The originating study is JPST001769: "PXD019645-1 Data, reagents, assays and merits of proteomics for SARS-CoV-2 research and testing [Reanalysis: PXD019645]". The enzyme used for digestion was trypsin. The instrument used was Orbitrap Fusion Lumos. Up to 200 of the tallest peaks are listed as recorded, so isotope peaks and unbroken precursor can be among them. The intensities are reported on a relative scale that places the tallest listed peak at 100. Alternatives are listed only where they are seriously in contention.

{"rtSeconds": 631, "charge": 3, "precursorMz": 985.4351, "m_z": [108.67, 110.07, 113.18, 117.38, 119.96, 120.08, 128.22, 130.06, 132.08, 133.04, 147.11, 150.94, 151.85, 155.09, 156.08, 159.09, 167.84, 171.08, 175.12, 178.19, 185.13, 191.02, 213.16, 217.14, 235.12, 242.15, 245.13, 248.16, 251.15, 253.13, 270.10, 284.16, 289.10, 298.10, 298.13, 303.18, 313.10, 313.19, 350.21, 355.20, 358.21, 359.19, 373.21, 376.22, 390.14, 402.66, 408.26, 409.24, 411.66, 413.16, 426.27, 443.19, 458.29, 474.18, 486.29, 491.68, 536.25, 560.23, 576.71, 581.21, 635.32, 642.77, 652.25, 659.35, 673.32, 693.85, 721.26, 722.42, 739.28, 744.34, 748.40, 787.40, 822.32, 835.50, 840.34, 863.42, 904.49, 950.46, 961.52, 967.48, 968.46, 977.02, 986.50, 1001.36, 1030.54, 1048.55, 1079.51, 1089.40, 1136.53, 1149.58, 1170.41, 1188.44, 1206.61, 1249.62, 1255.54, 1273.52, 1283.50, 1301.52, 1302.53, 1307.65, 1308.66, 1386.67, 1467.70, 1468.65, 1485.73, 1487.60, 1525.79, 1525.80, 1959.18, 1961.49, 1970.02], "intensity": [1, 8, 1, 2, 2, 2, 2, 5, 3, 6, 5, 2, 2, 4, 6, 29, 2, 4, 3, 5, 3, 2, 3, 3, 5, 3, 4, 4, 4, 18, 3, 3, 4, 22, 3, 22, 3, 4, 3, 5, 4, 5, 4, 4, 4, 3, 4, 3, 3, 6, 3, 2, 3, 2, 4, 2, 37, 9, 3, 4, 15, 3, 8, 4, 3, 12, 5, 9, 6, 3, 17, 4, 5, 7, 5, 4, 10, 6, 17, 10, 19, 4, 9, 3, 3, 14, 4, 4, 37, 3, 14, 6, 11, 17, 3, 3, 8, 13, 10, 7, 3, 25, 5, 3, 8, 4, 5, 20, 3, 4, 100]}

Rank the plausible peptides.
HC[Carbamidomethyl]PDAASTC[Carbamidomethyl]STLWC[Carbamidomethyl]TGTSGGVLVC[Carbamidomethyl]QTK (almost certain)

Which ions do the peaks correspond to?
H immonium = 110.07; C(cam) immonium = 133.04; y1 = 147.11; W immonium = 159.09; y2 = 248.16; a2 = 270.10; b2 = 298.10; y3-18 = 358.21; y3-17 = 359.19; y3 = 376.22; C[Carbamidomethyl]QT internal = 390.14; b8-18^2 = 411.66; b9-18^2 = 491.68; y4 = 536.25; b5 = 581.21; y5 = 635.32; b6 = 652.25; b7-18 = 721.26; b7 = 739.28; y6 = 748.40; b8-18 = 822.32; b8 = 840.34; y8 = 904.49; y9 = 961.52; y10-18 = 1030.54; y10 = 1048.55; y11 = 1149.58; b11-18 = 1170.41; b11 = 1188.44; y12 = 1206.61; a12 = 1273.52; b12-18 = 1283.50; b12 = 1301.52; b12+i = 1302.53; y13 = 1307.65; y13+i = 1308.66; y14 = 1467.70; b13 = 1487.60

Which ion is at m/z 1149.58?
m/z 1149.58 corresponds to y11, i.e. the last 11 residues (TSGGVLVCQTK), charge 1+.

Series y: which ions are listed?
y1, y2, y3, y4, y5, y6, y8, y9, y10, y11, y12, y13 and y14.